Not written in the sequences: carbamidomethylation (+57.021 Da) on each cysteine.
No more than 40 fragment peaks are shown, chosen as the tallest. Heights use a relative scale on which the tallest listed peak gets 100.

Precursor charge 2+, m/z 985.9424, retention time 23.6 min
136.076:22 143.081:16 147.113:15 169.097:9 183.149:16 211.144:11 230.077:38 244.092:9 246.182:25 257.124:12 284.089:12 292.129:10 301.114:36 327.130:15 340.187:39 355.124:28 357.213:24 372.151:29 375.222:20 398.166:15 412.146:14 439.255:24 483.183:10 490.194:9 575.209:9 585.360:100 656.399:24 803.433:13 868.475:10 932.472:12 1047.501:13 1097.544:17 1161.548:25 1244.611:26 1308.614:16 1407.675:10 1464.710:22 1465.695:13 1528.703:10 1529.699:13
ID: AANDAGYFNDEM(ox)APIEVK (confidence 99%)
Elemental formula: C85H127N21O31S | Calculated monoisotopic mass: 1969.8728 Da | Precursor error: -1.3 ppm | Intensity explained: 89% | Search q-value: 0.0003 | Protein: 3-ketoacyl-CoA thiolase, mitochondrial (ACAA2, P42765) | Measured neutral mass: 1969.870 Da | Stretches of unproven order: G6-Y7, P14-I15
Interpreted peaks:
136.076 22 imm. Y
143.081 16 b2
147.113 15 y1
169.097 9 internal AP
183.149 16 internal PI-CO
211.144 11 internal PI
230.077 38 internal ND
244.092 9 internal DAG
246.182 25 y2
257.124 12 b3
284.089 12 ?
292.129 10 internal AGY
301.114 36 internal AND
327.130 15 ?
340.187 39 internal PIE
355.124 28 b4-NH3
357.213 24 y3-H2O
372.151 29 b4
375.222 20 y3
398.166 15 ?
412.146 14 ?
439.255 24 internal PIEV
483.183 10 b6-NH3
490.194 9 ?
575.209 9 ?
585.360 100 y5
656.399 24 y6
803.433 13 y7
868.475 10 y8-CH4SO
932.472 12 y8
1047.501 13 y9
1097.544 17 y10-CH4SO
1161.548 25 y10
1244.611 26 y11-CH4SO
1308.614 16 y11
1407.675 10 y12-CH4SO
1464.710 22 y13-CH4SO
1465.695 13 ?
1528.703 10 y13
1529.699 13 y13 iso1

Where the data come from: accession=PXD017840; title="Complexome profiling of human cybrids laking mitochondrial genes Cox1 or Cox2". The sample was sourced from Homo sapiens. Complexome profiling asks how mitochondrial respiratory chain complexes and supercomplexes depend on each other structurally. Sample details: run type: fraction series; strain: 143B osteosarcoma-derived cybrid; genotype: lacking mitochondrial MT-CO2 (Cox2); extract: blue-native gel slice, in-gel tryptic digest; fraction: 36. The digest was prepared with trypsin. How were the spectra acquired? On Q Exactive, using HCD.